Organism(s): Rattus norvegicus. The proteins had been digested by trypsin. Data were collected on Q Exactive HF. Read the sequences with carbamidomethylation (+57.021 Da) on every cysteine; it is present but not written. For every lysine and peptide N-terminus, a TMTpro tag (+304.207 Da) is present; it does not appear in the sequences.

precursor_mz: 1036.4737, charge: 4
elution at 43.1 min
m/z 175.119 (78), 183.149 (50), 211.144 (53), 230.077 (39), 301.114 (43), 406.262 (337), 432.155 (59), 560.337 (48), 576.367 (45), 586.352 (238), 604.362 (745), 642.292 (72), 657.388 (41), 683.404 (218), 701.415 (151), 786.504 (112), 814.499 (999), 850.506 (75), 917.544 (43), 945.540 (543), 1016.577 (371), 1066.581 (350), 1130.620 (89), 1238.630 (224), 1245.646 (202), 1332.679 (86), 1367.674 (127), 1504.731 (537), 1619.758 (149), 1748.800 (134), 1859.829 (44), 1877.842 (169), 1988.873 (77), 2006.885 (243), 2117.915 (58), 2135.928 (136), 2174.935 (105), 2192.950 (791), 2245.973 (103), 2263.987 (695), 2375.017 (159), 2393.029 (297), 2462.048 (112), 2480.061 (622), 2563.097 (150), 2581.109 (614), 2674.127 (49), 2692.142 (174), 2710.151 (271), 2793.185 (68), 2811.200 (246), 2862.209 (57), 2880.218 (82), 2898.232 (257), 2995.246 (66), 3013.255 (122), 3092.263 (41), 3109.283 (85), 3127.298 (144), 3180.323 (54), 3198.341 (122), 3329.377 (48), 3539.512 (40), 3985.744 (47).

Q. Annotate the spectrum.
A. y1 175.12; y4 850.51; y6 1066.58; y8 1238.63; y9 1367.67; y10 1504.73; y11 1619.76; y12 1748.80; y13 1877.84; y14 2006.89; y15 2135.93; y16 2192.95; y17 2263.99; y18 2393.03; y19 2480.06; y20 2581.11; y21 2710.15; y22 2811.20; y23 2898.23; y24 3013.26; y25 3127.30; y26 3198.34; y27 3329.38; y29 3539.51; b1 406.26; b3 604.36; b4 701.42; b5 814.50; b6 945.54; b7 1016.58; b8 1130.62; b9 1245.65; b10 1332.68; y13-H2O 1859.83; y14-H2O 1988.87; y15-H2O 2117.92; y16-H2O 2174.94; y17-H2O 2245.97; y18-H2O 2375.02; y19-H2O 2462.05; y20-H2O 2563.10; y21-H2O 2692.14; y22-H2O 2793.19; y23-H2O 2880.22; y24-H2O 2995.25; y25-H2O 3109.28; y26-H2O 3180.32; b3-H2O 586.35; b4-H2O 683.40; a3 576.37; a5 786.50; a6 917.54; internal PL-CO 183.15; internal PL 211.14; internal ND 230.08; internal AND 301.11; internal MAND 432.16; internal PLMAND 642.29

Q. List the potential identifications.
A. TPTPLMANDSTETSEAGEEEEDHEGDSENKER
Posterior probability: 99%

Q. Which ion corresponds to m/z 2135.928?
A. The ion at m/z 2135.928 is y15, corresponding to the last 15 residues (EEEEDHEGDSENKER), charge 1+.

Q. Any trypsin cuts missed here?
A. Yes, 1: after K30.